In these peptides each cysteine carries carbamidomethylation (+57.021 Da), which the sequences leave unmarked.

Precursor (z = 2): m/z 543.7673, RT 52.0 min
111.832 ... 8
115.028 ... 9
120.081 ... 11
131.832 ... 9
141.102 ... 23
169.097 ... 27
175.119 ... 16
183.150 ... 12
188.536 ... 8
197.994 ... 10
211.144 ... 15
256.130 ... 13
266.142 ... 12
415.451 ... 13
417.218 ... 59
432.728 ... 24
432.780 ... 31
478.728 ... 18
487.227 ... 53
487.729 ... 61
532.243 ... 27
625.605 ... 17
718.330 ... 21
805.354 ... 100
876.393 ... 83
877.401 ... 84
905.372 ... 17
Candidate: IPASWDQNR - almost certain
Monoisotopic mass: 1085.5254 Da; Explained intensity: 76%; Bond coverage: 7 of 8; Protein: Rho GTPase-activating protein 25 (ARHGAP25, P42331); Residues: 115-123; Precursor neutral mass: 1085.520 Da; Order not fixed by the main ion series: Q7-N8
Fragment matches:
m/z 141.10: internal PA-28
m/z 169.10: internal PA
m/z 175.12: y1
m/z 183.15: a2
m/z 211.14: b2
m/z 256.13: internal PAS
m/z 417.22: y3
m/z 487.23: y8^2
m/z 487.73: y8^2+i
m/z 532.24: y4
m/z 718.33: y5
m/z 805.35: y6
m/z 876.39: y7
m/z 877.40: y7+i

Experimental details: The sample was taken from Homo sapiens. Tandem mass spectra were obtained by HCD.